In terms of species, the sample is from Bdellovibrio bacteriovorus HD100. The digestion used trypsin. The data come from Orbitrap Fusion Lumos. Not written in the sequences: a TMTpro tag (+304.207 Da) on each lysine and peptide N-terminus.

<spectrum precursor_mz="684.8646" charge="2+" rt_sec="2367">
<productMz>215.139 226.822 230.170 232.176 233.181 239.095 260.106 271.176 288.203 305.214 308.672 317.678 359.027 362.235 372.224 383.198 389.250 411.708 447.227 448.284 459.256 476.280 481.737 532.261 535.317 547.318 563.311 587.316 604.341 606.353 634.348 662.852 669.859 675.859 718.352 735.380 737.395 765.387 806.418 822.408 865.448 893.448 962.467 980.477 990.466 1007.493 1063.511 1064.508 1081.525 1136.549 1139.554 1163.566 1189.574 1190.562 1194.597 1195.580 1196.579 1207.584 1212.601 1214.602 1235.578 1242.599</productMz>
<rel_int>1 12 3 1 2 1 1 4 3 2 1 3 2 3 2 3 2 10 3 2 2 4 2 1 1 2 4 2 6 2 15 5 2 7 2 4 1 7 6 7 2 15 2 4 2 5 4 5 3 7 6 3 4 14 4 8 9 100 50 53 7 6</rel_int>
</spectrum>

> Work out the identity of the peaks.
- y2 +LR, 288.203
- y3 +T, 389.250
- y5 +AS, 547.318
- y6 +G, 604.341
- y7 +M, 735.380
- y8 +A, 806.418
- y9²⁺ +S, 447.227
- y10 +N, 1007.493
- b1 +G, 362.235
- b2 +N, 476.280
- b3 +S, 563.311
- b4 +A, 634.348
- b5 +M, 765.387
- b6 +G, 822.408
- b7 +A, 893.448
- b8 +S, 980.477
- b9 +T, 1081.525
- y2-NH3, 271.176
- y3-NH3, 372.224
- y6-NH3, 587.316
- y7-NH3, 718.352
- y10-NH3, 990.466
- b2-NH3, 459.256
- b8-H2O, 962.467
- b9-H2O, 1063.511
- b9-NH3, 1064.508
- a2, 448.284
- a3, 535.317
- a4, 606.353
- a5, 737.395
- a7, 865.448
- precursor-H2O²⁺, 675.859
- int AMG, 260.106
- cleaved tag, 305.214

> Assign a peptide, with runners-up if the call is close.
1. GNSAMGASTLR, probability 0.99